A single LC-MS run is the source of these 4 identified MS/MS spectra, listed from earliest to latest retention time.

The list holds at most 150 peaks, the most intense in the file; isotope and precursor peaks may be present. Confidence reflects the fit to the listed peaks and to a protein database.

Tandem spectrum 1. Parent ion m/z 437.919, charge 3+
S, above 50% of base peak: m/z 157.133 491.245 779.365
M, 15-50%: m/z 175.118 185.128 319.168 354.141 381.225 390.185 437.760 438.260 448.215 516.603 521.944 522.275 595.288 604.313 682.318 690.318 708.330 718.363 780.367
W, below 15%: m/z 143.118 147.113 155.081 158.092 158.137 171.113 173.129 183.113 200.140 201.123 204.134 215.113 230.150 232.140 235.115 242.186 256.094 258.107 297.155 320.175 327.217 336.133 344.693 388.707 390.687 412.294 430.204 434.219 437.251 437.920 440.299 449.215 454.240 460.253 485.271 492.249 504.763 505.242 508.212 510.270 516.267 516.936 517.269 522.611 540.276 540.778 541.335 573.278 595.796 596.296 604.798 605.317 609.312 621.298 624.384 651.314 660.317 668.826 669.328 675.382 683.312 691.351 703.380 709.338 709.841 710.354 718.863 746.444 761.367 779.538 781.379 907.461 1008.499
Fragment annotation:
ion	m/z
y1	147.113
y2	204.134
b3	327.217
y6 2+	344.693
b7 2+	381.225
b4	440.299
b6	624.384
Sequence: RAVIPSHLAYGK, probability 0.90
Backbone bonds with an ion: 6 of 11; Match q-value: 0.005; Neutral mass: 1310.735 Da
Likely co-fragmented peptide: AIKVEQATKPSFESGR/4 at m/z 437.74, with y1 175.118, b2 185.128, y2 232.140, b4 412.294, y4 448.215, b5 541.335, y5 595.288, y6 682.318, y7 779.365, y8 907.461

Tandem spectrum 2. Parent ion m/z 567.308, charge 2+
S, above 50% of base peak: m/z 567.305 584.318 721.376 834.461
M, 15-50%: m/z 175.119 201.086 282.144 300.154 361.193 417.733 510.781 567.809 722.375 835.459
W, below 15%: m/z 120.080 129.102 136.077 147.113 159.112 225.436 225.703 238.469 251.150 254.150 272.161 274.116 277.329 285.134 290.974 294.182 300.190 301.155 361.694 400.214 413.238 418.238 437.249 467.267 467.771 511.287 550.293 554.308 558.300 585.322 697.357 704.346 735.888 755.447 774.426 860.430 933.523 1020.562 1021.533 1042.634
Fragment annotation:
ion	m/z
immonium F	120.080
immonium Y	136.077
y1	175.119
b2	201.086
internal LH	251.150
a3	272.161
b3-H2O	282.144
internal HF	285.134
b3	300.154
internal SVL	300.190
b3 M+1	301.155
y5 2+	361.193
y5 2+ M+1	361.694
b4	413.238
y6 2+	417.733
y6 2+ M+1	418.238
y3	437.249
y7 2+	467.267
y7 2+ M+1	467.771
y8 2+	510.781
y8 2+ M+1	511.287
b5	550.293
prec-H2O 2+	558.300
prec 2+	567.305
prec 2+ M+1	567.809
y4	584.318
y4 M+1	585.322
b6	697.357
y5-NH3	704.346
y5	721.376
y5 M+1	722.375
y6	834.461
y6 M+1	835.459
b7	860.430
y7	933.523
y8	1020.562
Sequence: [Acetyl]-ASVLHFYVR, probability 0.99
Backbone bonds with an ion: 8 of 8; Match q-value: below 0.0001; Neutral mass: 1132.601 Da

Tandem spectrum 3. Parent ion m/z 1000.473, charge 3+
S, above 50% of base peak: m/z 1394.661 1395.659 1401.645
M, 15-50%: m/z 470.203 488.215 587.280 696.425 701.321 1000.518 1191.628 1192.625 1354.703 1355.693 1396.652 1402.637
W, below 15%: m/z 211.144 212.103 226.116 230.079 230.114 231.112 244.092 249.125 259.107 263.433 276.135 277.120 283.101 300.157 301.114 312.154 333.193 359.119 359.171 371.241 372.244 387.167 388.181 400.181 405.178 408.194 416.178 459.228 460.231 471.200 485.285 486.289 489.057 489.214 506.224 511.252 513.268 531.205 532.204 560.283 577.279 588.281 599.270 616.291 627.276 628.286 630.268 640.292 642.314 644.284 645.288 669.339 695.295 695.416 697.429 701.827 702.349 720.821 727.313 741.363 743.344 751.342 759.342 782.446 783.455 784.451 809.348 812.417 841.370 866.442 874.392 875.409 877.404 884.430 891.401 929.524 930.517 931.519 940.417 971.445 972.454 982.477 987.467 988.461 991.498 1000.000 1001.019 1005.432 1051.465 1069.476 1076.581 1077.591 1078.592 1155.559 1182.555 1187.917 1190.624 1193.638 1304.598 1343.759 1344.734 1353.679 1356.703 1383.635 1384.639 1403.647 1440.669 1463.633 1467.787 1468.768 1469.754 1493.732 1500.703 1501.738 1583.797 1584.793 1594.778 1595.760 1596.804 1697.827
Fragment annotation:
ion	m/z
b3-H2O	283.101
b3	301.114
y2	333.193
b4	400.181
b5	513.268
b6	628.286
y10-NH3 2+	644.284
y11 2+	701.321
y11 2+ M+1	701.827
b7	741.363
b8	812.417
y6	891.401
y16-NH3 2+	971.445
y7	1005.432
y10	1304.598
y11-H2O	1383.635
y11-NH3	1384.639
y11	1401.645
y11 M+1	1402.637
y11 M+2	1403.647
y12	1500.703
Sequence: DGQVLDLADNTQTQVPLGENWQDEWK, probability 0.90
Backbone bonds with an ion: 12 of 25; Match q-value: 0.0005; Neutral mass: 2998.397 Da
Likely co-fragmented peptide: ATENDIYNFFSPLNPVR/2 at m/z 998.99, with y3 371.241, b4 416.178, y4 485.285, b5 531.205, y6 695.416, y7 782.446, y8 929.524, y9 1076.581, y10 1190.624

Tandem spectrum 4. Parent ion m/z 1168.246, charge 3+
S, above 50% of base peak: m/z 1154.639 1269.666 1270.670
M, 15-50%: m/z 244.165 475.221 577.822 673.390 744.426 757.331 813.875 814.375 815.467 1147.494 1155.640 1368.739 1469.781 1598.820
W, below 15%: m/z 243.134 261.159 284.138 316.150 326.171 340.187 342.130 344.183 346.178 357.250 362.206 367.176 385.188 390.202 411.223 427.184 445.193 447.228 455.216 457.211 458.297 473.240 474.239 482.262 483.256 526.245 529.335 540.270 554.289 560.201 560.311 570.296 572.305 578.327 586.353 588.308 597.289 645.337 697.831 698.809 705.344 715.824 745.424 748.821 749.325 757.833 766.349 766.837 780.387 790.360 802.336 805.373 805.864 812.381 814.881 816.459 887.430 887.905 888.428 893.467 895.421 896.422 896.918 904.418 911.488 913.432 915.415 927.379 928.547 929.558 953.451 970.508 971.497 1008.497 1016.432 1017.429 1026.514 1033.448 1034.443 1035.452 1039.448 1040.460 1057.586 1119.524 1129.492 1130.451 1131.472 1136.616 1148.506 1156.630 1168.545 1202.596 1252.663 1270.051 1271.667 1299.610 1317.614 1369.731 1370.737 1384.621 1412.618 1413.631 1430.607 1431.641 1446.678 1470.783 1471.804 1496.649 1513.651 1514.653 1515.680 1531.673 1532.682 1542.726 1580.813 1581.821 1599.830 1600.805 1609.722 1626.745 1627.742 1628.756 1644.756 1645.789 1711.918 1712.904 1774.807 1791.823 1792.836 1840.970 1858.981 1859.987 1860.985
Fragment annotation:
ion	m/z
internal IE	243.134
y2	244.165
internal IF	261.159
internal PW	284.138
internal LSD	316.150
internal LET-H2O	326.171
internal PEL	340.187
internal DPE	342.130
internal LET	344.183
b3	346.178
y3	357.250
internal TIF	362.206
internal PWT-H2O	367.176
internal PWT	385.188
internal FLE	390.202
internal PELA	411.223
internal ELSD	445.193
a4	447.228
internal DPEL	455.216
b4-H2O	457.211
y4	458.297
b4	475.221
internal PELAA	482.262
y5	529.335
a5	560.311
b5-H2O	570.296
y12 2+	577.822
y12 2+ M+1	578.327
y6	586.353
b5	588.308
internal PWTIF	645.337
y7	673.390
y8	744.426
y8 M+1	745.424
b7	790.360
y9	815.467
b8	904.418
y10	928.547
y10 M+1	929.558
b9-NH3	1016.432
b9-NH3 M+1	1017.429
b9	1033.448
b9 M+1	1034.443
b9 M+2	1035.452
y11	1057.586
b10-H2O	1129.492
b10-NH3	1130.451
y12-H2O	1136.616
b10	1147.494
b10 M+1	1148.506
y12	1154.639
y12 M+1	1155.640
y13	1269.666
y13 M+1	1270.670
y13 M+2	1271.667
y14	1368.739
y14 M+1	1369.731
y14 M+2	1370.737
b12-H2O	1412.618
b12-H2O M+1	1413.631
b12	1430.607
y15	1469.781
y15 M+1	1470.783
b13-H2O	1513.651
b13-H2O M+1	1514.653
b13	1531.673
b13 M+1	1532.682
y16-H2O	1580.813
y16-H2O M+1	1581.821
y16	1598.820
y16 M+1	1599.830
b14-H2O	1626.745
b14-H2O M+1	1627.742
b14-H2O M+2	1628.756
b14	1644.756
y17	1711.918
b15-NH3	1774.807
b15	1791.823
b15 M+1	1792.836
y18-H2O	1840.970
y18	1858.981
y18 M+1	1859.987
y18 M+2	1860.985
Sequence: TMIELSDNENPWTIFLETVDPELAASGATLPK, probability 0.99
Backbone bonds with an ion: 26 of 31; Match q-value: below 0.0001; Neutral mass: 3501.716 Da

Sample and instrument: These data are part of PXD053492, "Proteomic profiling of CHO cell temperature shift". The sample comes from Cricetulus griseus. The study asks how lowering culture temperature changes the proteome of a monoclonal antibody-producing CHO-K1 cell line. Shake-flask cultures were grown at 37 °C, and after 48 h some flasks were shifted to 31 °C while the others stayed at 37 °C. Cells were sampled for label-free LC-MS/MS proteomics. Sample details: strain: CHO-K1 (monoclonal antibody producing); material: cells; medium: SFM-II; treatment: 37 °C (no shift). Enzyme: trypsin. Acquired on Orbitrap Eclipse with HCD.